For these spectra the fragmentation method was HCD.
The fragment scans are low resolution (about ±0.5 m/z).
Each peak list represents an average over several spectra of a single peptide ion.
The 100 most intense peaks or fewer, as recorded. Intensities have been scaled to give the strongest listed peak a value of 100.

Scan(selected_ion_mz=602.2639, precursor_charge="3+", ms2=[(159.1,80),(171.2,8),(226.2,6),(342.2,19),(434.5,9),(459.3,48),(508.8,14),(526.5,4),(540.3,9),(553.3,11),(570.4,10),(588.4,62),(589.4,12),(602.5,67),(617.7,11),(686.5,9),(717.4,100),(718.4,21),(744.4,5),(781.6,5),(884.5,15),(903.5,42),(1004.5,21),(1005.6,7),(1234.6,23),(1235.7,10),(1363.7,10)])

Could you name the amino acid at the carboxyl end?
R, that is, arginine.

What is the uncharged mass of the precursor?
M = (m/z − 1.00728) × 3 = 1803.770 Da.

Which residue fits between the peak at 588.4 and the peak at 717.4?
Measured gap 129.0 versus residue mass 129.0: a match to glutamate (E).

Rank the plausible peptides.
- ESKPEDDTWEEHFR - 99%

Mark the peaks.
y5	717.4
imm W	159.1
y4	588.4
y3	459.3
y6	903.5
y9	1234.6
y7	1004.5
y5 13C	718.4
b8-H2O	884.5
y4 13C	589.4
y9++	617.7
b5-H2O	553.3
y9 13C	1235.7
y10	1363.7
y4-H2O	570.4
b6	686.5
y7 13C	1005.6

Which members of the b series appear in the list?
b6.

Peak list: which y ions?
y3, y4, y5, y6, y7, y9 and y10.

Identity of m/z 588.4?
The m/z 588.4 peak is y4, meaning the last 4 residues (EHFR), charge 1+.

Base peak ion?
Ion: y5. m/z: 717.4. Corresponds to the last 5 residues (EEHFR), charge 1+.